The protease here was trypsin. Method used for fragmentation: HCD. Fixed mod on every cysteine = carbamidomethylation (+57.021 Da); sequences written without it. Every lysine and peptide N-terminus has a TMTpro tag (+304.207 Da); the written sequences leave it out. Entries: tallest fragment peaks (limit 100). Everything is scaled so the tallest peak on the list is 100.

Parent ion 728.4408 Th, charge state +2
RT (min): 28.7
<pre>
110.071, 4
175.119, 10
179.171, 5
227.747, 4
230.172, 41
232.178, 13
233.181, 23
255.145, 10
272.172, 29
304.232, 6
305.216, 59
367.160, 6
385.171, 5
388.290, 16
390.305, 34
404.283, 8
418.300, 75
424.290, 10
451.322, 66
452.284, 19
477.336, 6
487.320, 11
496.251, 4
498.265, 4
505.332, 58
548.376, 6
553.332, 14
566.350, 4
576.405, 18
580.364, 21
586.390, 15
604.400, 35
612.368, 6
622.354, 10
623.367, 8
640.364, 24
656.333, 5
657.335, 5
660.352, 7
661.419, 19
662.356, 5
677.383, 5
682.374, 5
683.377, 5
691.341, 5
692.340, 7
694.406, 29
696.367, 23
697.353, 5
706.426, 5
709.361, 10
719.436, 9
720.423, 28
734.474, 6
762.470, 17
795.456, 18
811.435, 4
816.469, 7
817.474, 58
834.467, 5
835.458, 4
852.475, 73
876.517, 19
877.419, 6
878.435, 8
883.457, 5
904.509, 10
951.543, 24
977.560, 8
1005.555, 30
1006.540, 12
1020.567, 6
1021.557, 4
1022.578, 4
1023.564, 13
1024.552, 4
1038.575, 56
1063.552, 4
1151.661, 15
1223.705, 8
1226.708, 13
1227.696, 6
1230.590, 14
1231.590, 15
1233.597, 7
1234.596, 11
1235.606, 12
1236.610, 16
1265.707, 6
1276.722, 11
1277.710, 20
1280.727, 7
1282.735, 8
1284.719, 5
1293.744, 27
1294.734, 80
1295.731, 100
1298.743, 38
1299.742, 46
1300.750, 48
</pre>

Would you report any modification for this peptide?
No modifications to list.

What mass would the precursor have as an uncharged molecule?
1454.867 Da, i.e. (m/z − 1.00728) × 2.

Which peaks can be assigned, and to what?
418.300,b1
852.475,y5
451.322,y1
305.216,cleaved tag
505.332,b2
1038.575,y7
604.400,b3
390.305,a1
1005.555,b7
694.406,y3
951.543,y6
580.364,y2
661.419,b4
876.517,b6
795.456,y4
576.405,a3
762.470,b5
586.390,b3-H2O
487.320,b2-H2O
719.436,prec-H2O^2
977.560,a7
1020.567,y7-H2O
477.336,a2
734.474,a5
677.383,y3-NH3
834.467,y5-H2O
835.458,y5-NH3
1021.557,y7-NH3

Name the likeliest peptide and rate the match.
  LSVGTNEK, 99%